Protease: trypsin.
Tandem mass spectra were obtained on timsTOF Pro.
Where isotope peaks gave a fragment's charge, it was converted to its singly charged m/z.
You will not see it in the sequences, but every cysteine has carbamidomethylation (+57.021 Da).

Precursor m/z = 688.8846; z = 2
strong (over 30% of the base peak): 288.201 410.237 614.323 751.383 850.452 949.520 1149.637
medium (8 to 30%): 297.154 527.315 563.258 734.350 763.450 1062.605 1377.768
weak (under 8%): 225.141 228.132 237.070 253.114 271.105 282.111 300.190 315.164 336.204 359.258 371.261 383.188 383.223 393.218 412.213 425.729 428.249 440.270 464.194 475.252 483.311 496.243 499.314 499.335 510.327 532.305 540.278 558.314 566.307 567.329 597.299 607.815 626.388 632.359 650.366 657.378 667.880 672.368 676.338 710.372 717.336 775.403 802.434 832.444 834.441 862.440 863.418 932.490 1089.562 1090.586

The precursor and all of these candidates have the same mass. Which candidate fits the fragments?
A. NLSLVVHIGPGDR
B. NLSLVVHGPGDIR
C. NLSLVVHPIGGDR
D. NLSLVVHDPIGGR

B, which is NLSLVVHGPGDIR.

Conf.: 99%
Assigned peaks: 751.38 is y7 | 850.45 is y8 | 614.32 is y6 | 949.52 is y9 | 1149.64 is y11 | 288.20 is y2 | 410.24 is b4-H2O | 1062.61 is y10 | 527.32 is b5 | 297.15 is b3-H2O | 763.45 is b7 | 734.35 is y7-NH3 | 1089.56 is b11 | 315.16 is b3 | 428.25 is b4 | 597.30 is y6-NH3 | 228.13 is b2 | 300.19 is int(SLV) | 540.28 is y5-NH3 | 336.20 is int(VVH) | 932.49 is y9-NH3 | 425.73 is y8²⁺ | 832.44 is y8-H2O | 626.39 is b6